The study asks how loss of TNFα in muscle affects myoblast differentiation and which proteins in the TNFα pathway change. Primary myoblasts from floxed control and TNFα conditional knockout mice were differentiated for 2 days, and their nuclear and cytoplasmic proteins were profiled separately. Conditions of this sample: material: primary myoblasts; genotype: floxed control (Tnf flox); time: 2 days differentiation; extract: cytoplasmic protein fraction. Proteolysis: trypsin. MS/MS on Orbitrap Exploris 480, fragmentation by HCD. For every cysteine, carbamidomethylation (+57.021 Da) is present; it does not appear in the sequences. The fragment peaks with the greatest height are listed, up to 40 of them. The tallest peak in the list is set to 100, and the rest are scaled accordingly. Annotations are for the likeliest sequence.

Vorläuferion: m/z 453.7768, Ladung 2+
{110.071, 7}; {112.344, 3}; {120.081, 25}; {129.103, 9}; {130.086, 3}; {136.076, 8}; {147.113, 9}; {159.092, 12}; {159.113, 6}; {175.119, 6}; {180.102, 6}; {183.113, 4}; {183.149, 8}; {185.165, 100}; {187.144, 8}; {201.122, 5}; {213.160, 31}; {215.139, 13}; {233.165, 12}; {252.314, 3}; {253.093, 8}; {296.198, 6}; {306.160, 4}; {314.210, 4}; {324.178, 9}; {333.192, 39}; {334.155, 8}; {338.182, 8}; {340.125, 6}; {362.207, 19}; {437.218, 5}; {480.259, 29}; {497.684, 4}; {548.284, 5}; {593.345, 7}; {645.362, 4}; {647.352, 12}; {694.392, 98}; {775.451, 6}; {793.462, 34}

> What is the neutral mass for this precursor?
Mass (neutral) 905.539 Da, computed as (m/z − 1.00728) × 2.

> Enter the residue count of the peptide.
Residue count: 7.

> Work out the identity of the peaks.
y1 147.113
y2 333.192
y3 480.259
y4 593.345
y5 694.392
y6 793.462
b2 213.160
b3 314.210
y1-H2O 129.103
y1-NH3 130.086
y6-H2O 775.451
b3-H2O 296.198
a2 185.165
internal VT-H2O 183.113
internal TL-CO 187.144
internal VT 201.122
internal TL 215.139
internal FW-CO 306.160
internal FW 334.155
internal TLF 362.207
internal TLFW 548.284
imm. F 120.081
imm. W 159.092

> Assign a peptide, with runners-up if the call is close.
IVTLFWK
P(correct): 99%

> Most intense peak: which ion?
m/z 185.165 is identified as a2, representing the first 2 residues (IV), charge 1+, minus CO.

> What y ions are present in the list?
y1, y2, y3, y4, y5 and y6.

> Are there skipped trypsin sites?
Count: 0.